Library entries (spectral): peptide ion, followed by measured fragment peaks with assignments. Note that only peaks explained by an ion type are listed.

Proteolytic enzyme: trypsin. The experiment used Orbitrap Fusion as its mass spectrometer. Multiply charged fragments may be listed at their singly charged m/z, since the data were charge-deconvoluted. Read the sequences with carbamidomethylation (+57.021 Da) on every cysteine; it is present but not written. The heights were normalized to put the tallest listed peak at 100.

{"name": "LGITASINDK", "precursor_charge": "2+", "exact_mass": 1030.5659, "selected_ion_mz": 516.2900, "peaks": [[129.102, 24, "y1-H2O"], [143.118, 10, "a2"], [147.112, 6, "y1"], [171.113, 20, "b2"], [284.197, 9, "b3"], [376.183, 31, "y3"], [489.263, 11, "y4"], [576.299, 28, "y5"], [647.334, 38, "y6"], [748.382, 100, "y7"], [918.488, 36, "y9"]]}
Confidence in the match: high